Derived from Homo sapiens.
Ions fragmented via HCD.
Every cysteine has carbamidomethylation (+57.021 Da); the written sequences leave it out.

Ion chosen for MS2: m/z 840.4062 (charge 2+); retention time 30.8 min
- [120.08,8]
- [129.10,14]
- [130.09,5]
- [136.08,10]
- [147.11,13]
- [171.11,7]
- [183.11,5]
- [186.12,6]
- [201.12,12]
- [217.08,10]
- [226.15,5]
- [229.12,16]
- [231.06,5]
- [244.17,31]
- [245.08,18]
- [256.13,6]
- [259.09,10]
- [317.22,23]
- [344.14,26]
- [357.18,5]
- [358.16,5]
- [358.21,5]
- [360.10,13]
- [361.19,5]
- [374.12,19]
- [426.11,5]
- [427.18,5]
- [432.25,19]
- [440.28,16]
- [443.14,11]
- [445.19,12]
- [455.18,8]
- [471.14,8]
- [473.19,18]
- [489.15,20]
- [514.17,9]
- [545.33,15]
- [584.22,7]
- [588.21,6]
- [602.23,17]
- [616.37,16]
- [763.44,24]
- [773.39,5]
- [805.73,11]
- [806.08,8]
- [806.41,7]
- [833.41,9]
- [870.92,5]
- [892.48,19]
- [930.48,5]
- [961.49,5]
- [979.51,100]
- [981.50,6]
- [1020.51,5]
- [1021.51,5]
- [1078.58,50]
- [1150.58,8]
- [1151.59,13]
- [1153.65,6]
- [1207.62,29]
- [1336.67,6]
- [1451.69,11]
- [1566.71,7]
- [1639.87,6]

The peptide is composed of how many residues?
15 residues long.

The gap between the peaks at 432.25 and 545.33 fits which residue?
gap=113.08; residue=leucine or isoleucine (L/I); residue mass=113.08

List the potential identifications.
LDDEEVSEFALDGLK
Assignment confidence: 0.99
Could also be: nothing close

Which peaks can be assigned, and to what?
[(120.08, "imm(F)"), (129.10, "y1-H2O+"), (130.09, "y1-NH3+"), (147.11, "y1+"), (171.11, "GL internal"), (201.12, "a2+"), (217.08, "SE internal"), (229.12, "b2+"), (231.06, "DD internal"), (245.08, "DE internal"), (259.09, "EE internal"), (317.22, "y3+"), (344.14, "b3+"), (357.18, "ALDG internal"), (358.16, "EEV internal"), (360.10, "DDE internal"), (374.12, "DEE internal"), (432.25, "y4+"), (445.19, "a4+"), (455.18, "b4-H2O+"), (473.19, "b4+"), (489.15, "DDEE internal"), (545.33, "y5+"), (584.22, "b5-H2O+"), (602.23, "b5+"), (616.37, "y6+"), (763.44, "y7+"), (892.48, "y8+"), (961.49, "y9-H2O+"), (979.51, "y9+"), (1078.58, "y10+"), (1207.62, "y11+"), (1336.67, "y12+"), (1451.69, "y13+"), (1566.71, "y14+")]

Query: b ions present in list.
b2, b3, b4 and b5.

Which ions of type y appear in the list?
y1, y3, y4, y5, y6, y7, y8, y9, y10, y11, y12, y13 and y14.